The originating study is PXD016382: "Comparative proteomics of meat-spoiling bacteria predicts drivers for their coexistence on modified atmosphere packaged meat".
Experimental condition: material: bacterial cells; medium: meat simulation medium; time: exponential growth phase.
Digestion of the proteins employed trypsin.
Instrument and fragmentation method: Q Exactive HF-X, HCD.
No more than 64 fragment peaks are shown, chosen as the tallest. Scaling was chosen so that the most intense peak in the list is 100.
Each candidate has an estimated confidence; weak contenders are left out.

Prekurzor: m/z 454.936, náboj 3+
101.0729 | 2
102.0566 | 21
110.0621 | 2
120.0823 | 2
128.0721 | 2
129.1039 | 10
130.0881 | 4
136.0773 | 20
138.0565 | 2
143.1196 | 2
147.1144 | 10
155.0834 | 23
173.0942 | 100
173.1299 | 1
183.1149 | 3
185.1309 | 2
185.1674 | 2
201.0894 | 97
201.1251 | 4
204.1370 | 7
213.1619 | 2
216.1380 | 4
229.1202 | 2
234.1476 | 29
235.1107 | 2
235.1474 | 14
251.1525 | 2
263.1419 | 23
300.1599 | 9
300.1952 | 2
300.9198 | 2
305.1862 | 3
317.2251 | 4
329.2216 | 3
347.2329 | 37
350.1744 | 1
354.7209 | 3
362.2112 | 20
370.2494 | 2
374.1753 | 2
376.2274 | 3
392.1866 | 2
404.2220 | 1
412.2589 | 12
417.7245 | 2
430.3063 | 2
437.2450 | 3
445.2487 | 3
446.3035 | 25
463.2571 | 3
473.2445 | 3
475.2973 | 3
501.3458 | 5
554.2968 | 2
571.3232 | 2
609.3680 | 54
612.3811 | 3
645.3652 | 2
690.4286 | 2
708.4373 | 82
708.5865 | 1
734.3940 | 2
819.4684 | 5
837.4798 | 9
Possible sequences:
1. KIQSNYQALIGK (confidence 90%)
Chemical formula: C61H103N17O18; Matched intensity: 11%; Cleavages seen: 8 of 11; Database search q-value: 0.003; Observed mass: 1361.786 Da; Residues whose order the peaks leave open: K1-Q3, S4-N5
Ion assignments: 101.0729 (Q immonium), 129.1039 (y1-H2O+), 130.0881 (y1-NH3+), 136.0773 (Y immonium), 147.1144 (y1+), 204.1370 (y2+), 300.1952 (y3-NH3+), 317.2251 (y3+), 370.2494 (b3+), 430.3063 (y4+), 445.2487 (y8-NH3++), 501.3458 (y5+), 554.2968 (b5-NH3+), 571.3232 (b5+), 612.3811 (y6-NH3+), 734.3940 (b6+)
Probably mixed in: AEVYVLSK, charge 2, m/z 454.76; its peaks: 201.0894 (b2+), 234.1476 (y2+), 300.1599 (b3+), 347.2329 (y3+), 446.3035 (y4+), 609.3680 (y5+), 708.4373 (y6+), 837.4798 (y7+)